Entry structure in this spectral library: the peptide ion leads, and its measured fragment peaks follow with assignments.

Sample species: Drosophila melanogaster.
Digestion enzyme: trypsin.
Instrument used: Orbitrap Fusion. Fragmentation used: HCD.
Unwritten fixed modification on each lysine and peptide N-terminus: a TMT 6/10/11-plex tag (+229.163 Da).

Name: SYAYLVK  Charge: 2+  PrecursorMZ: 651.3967
<pre>
136.076(57) (immonium Y)
173.150(25)
175.119(36)
175.156(39)
176.160(97)
186.153(28)
188.160(110)
207.113(18) (internal YA-28)
218.150(23)
219.147(22)
229.167(25)
230.170(999) (intact tag)
235.108(49) (internal YA)
248.181(24)
277.155(26) (internal YL)
287.192(25)
288.203(53)
289.207(178) (a1)
299.191(27)
317.202(451) (b1)
317.219(21)
322.139(35)
348.192(34) (internal AYL)
359.249(17) (y1-17)
376.276(737) (y1)
398.171(55) (internal YAY)
434.260(17)
452.271(206) (a2)
462.255(47) (b2-18)
475.344(485) (y2)
480.266(411) (b2)
511.255(20) (internal YAYL)
523.308(159) (a3)
551.303(671) (b3)
588.429(390) (y3)
593.366(19)
594.365(24)
642.392(76) (parent-18^2)
644.346(46)
660.346(72)
665.403(17)
686.371(200) (a4)
696.357(17) (b4-18)
701.367(26)
714.367(841) (b4)
751.492(333) (y4)
799.456(105) (a5)
822.530(247) (y5)
827.451(672) (b5)
859.453(20)
887.447(17)
898.524(38) (a6)
926.519(287) (b6)
944.529(50)
945.479(20)
985.593(156) (y6)
1016.490(27)
1072.625(150)
1125.651(18)
1126.650(43)
1143.662(325)
1144.662(637)
1146.566(22)
1148.569(19)
</pre>
Conf.: almost certain, 99%

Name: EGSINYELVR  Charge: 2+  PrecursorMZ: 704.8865
<pre>
136.076(380) (immonium Y)
142.098(66)
158.093(132) (y1-17)
175.119(882) (y1)
176.160(45)
185.165(86) (internal LV-28)
186.153(40)
188.160(73)
213.160(60) (internal LV)
228.134(37) (internal IN)
230.170(583) (intact tag)
243.134(30) (internal EL)
248.181(31)
250.119(39) (internal NY-28)
257.161(181) (y2-17)
274.187(89) (y2)
278.114(78) (internal NY)
293.113(93) (internal YE)
331.218(264) (a1)
359.213(315) (b1)
365.700(58)
370.245(94) (y3-17)
387.272(378) (y3)
390.130(32)
406.197(37) (internal YEL)
407.156(97) (internal NYE)
416.234(116) (b2)
447.232(80)
475.272(96) (a3)
485.256(50) (b3-18)
503.267(407) (b3)
511.753(28)
516.314(62) (y4)
520.240(49) (internal INYE)
545.277(80)
588.356(131) (a4)
598.340(33) (b4-18)
616.351(332) (b4)
633.378(34)
655.353(54)
679.378(95) (y5)
695.881(87) (parent-18^2)
702.400(59) (a5)
730.394(999) (b5)
755.415(53)
776.395(85) (y6-17)
793.421(120) (y6)
865.463(131) (a6)
893.458(353) (b6)
906.506(72) (y7)
993.539(75) (y8)
994.502(139) (a7)
1005.475(46) (b7-17)
1022.501(724) (b7)
1050.559(427) (y9)
1107.590(41) (a8)
1135.585(214) (b8)
1179.602(153)
1233.616(73)
1234.621(73)
1236.623(64)
1250.639(338)
1251.639(762)
1253.646(557)
</pre>
Conf.: almost certain, 99%

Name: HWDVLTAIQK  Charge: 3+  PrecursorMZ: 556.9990
<pre>
145.097(27) (internal TA-28)
157.134(51)
159.092(54) (immonium W)
173.092(36) (internal TA)
187.108(18)
197.129(54) (internal LT-18)
215.139(19) (internal LT)
230.170(249) (intact tag)
242.150(18) (internal IQ)
243.665(54)
244.158(62) (y2-17^2)
252.671(22) (y2^2)
268.165(21) (internal LTA-18)
277.158(35) (b2^2)
286.176(21) (internal LTA)
296.197(32)
298.679(23)
302.113(22) (internal WD)
309.213(23) (y3^2)
334.170(20)
334.671(999) (b3^2)
339.234(35) (a1)
361.203(45)
367.229(262) (b1)
370.208(240)
376.276(544) (y1)
384.205(433) (b4^2)
417.745(36)
426.750(27)
440.748(64) (b5^2)
469.259(19)
473.261(23)
482.266(433) (b6-18^2)
486.324(74) (y2-18)
487.308(255) (y2-17)
491.272(40) (b6^2)
492.293(33)
503.331(22)
503.787(59)
504.334(933) (y2)
517.785(17) (b7-18^2)
525.314(20) (a2)
526.790(22) (b7^2)
539.278(41)
553.309(82) (b2)
582.382(19)
617.419(375) (y3)
621.344(20)
667.333(22)
668.336(977) (b3)
678.366(17)
688.456(227) (y4)
739.410(63) (a4)
767.404(533) (b4)
789.504(216) (y5)
852.494(23) (a5)
880.489(148) (b5)
902.588(25) (y6)
937.508(21)
957.512(17)
963.526(100) (b6-18)
981.536(46) (b6)
1034.563(49) (b7-18)
1052.574(44) (b7)
</pre>
Conf.: almost certain, 99%

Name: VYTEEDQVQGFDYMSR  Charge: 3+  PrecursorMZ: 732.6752
<pre>
120.081(148) (immonium F)
133.061(113)
136.076(137) (immonium Y)
158.092(80) (y1-17)
175.119(307) (y1)
183.113(103)
190.053(55)
226.082(67)
227.066(219) (internal ED-18)
228.134(64) (internal QV)
230.170(492) (intact tag)
241.082(100)
244.093(197) (internal DQ)
245.077(113) (internal ED)
245.124(139) (y2-17)
251.102(66) (internal DY-28)
262.151(171) (y2)
279.097(56) (internal DY)
298.140(58)
301.243(173) (a1)
316.129(60)
320.124(133) (internal GFD)
329.238(447) (b1)
334.190(128)
343.254(70)
352.694(76)
356.109(69)
376.165(85) (y3-17)
376.275(263)
390.732(114)
393.191(169) (y3)
426.250(152)
430.172(81)
431.156(150)
464.307(57) (a2)
475.784(70)
489.360(86)
492.302(533) (b2)
493.213(100) (y8-18^2)
549.323(71)
556.255(865) (y4)
565.355(66) (a3)
575.339(246) (b3-18)
593.350(529) (b3)
671.282(247) (y5)
694.398(175) (a4)
704.382(93) (b4-18)
722.392(999) (b4)
818.351(170) (y6)
823.440(141) (a5)
833.425(56) (b5-18)
851.435(574) (b5)
854.448(90)
875.372(813) (y7)
948.452(68) (b6-18)
966.462(820) (b6)
983.489(163)
985.420(149) (y8-18)
986.405(348) (y8-17)
1003.431(412) (y8)
1066.526(144) (a7)
1094.520(449) (b7)
1102.499(142) (y9)
1103.502(150) (y9 M+1)
</pre>
Conf.: almost certain, 99%